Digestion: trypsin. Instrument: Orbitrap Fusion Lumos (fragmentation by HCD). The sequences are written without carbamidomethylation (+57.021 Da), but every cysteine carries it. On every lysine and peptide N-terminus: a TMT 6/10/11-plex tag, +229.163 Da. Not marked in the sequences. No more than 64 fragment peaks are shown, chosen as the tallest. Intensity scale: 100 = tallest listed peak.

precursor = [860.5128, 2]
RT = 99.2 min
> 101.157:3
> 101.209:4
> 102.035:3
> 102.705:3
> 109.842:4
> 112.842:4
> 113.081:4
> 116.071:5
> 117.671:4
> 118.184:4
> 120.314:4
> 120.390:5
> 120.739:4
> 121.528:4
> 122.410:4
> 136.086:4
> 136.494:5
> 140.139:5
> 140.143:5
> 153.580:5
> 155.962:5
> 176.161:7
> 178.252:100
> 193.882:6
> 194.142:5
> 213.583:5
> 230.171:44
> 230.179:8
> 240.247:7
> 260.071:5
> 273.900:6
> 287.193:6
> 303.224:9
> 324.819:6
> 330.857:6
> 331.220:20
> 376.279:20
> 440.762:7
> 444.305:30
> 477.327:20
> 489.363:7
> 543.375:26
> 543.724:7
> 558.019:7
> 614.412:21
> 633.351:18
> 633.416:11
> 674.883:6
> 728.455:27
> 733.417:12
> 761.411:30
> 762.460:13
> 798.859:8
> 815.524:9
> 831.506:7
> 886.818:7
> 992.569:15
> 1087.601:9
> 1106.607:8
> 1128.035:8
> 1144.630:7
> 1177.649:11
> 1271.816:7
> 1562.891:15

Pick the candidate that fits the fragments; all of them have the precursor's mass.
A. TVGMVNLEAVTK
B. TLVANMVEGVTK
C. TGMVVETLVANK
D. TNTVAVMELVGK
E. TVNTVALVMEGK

Choice B (TLVANMVEGVTK).

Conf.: 99%
Ions assigned:
376.279 → y1
477.327 → y2
633.416 → y4
762.460 → y5
992.569 → y7
1106.607 → y8
1177.649 → y9
331.220 → b1
444.305 → b2
543.375 → b3
614.412 → b4
728.455 → b5
1087.601 → b8
1144.630 → b9
303.224 → a1
230.171 → tag ion